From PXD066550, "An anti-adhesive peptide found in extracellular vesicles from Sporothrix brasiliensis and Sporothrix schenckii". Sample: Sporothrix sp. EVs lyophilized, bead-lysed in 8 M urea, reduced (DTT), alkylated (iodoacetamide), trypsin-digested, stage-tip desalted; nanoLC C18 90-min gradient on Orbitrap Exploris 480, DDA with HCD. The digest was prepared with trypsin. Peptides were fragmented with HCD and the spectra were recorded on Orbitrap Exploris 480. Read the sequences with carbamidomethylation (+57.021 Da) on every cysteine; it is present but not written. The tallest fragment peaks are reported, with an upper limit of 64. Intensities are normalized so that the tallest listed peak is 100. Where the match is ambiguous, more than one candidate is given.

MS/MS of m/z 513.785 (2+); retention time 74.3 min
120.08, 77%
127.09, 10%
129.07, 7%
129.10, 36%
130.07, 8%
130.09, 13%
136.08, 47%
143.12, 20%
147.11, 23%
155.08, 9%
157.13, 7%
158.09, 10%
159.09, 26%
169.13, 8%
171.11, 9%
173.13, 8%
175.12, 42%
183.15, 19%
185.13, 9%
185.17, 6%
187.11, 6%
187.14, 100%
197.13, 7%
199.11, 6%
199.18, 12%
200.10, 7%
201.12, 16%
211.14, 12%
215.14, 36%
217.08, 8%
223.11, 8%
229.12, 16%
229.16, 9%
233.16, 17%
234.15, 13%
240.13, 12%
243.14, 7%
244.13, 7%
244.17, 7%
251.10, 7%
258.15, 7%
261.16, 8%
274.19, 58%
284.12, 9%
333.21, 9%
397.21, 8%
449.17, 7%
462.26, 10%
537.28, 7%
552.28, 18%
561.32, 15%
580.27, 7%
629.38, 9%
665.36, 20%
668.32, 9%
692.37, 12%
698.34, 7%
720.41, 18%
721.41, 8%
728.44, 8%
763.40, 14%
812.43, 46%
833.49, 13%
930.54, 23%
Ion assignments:
a2 187.14
F immonium 120.08
y2 274.19
Y immonium 136.08
y6 812.43
y1 175.12
b2 215.14
y5 665.36
y4 552.28
int LF-CO 233.16
y1-NH3 158.09
int LF 261.16
b2-H2O 197.13
Likeliest peptide: TLFLYDVR - near certain, 98%
Chemical formula: C49H75N11O13
Calculated mass: 1025.5546 Da
Matched intensity: 46%
Bonds covered: 5 of 7
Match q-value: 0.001